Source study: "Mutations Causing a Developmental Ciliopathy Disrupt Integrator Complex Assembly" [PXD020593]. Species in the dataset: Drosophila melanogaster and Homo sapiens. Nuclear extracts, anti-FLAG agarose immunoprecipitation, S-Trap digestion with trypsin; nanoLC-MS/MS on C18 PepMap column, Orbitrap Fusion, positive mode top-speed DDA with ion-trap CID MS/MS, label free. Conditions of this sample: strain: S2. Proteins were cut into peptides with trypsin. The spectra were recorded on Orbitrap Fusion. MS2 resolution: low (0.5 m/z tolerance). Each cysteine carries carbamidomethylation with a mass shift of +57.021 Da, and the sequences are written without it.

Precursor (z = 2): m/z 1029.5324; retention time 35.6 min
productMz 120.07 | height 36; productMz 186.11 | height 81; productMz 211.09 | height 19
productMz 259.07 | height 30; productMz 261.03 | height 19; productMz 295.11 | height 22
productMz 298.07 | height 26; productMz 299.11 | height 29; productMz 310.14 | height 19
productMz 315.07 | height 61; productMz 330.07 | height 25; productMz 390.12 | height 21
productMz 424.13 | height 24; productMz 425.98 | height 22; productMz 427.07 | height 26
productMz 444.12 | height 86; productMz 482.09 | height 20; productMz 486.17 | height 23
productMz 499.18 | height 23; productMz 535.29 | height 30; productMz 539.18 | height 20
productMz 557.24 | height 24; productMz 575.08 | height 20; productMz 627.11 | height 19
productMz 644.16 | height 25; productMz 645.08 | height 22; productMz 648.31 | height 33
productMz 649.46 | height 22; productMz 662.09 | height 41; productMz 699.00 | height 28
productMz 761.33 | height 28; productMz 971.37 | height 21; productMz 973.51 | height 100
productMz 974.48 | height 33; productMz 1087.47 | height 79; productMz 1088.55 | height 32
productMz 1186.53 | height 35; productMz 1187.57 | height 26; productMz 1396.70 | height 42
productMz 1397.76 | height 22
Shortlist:
1. NAEEMSPIVNPDILQFIK (prob. 99%)
Molecular formula: C92H148N22O29S; Monoisotopic mass: 2057.0503 Da; Bonds covered: 11 of 17; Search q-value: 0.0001; Order not shown by the fragments: N1-A2, P7-I8, P11-D12, Q15-K18
Identified fragments: 120.07 is Imm-F, 186.11 is b2, 298.07 is b3-17, 315.07 is b3, 390.12 is y3-17, 425.98 is b4-18, 427.07 is b4-17, 444.12 is b4, 535.29 is y4, 557.24 is b5-18, 575.08 is b5, 644.16 is b6-18, 648.31 is y5, 662.09 is b6, 699.00 is y12(2+), 761.33 is y6, 971.37 is b9, 973.51 is y8, 974.48 is y8 13C, 1087.47 is y9, 1088.55 is y9 13C, 1186.53 is y10, 1187.57 is y10 13C, 1396.70 is y12, 1397.76 is y12 13C